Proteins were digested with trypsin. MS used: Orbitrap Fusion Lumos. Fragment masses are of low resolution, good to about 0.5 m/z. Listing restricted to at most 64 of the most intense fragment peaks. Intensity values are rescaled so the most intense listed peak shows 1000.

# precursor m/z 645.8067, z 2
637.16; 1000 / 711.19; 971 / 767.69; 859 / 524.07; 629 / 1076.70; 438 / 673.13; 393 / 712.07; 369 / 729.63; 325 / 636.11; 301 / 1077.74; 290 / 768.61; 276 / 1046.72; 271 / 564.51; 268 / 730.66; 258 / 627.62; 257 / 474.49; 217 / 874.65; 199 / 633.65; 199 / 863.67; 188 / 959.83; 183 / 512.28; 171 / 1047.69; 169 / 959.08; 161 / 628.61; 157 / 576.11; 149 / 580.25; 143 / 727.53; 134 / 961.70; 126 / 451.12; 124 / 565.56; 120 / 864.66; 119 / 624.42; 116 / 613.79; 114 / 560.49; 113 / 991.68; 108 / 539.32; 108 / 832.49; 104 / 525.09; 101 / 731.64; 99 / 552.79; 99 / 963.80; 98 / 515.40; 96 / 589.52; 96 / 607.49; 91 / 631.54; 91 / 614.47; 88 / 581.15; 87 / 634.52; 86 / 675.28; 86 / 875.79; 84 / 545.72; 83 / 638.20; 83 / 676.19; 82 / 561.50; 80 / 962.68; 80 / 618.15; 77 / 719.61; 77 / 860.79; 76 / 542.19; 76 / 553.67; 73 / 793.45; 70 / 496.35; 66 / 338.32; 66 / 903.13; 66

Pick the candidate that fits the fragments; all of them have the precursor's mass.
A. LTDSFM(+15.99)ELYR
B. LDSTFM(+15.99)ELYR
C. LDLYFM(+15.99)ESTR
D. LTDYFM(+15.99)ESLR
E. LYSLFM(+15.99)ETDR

Option A.

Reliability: firm, 99%
Peak annotations:
y2	338.32
y5	727.53
y6	874.65
y7	961.70
y8	1076.70
y9²⁺	589.52
b5	564.51
prec-H2O²⁺	637.16
b5 iso1	565.56
y6 iso1	875.79
y7 iso1	962.68
y8 iso1	1077.74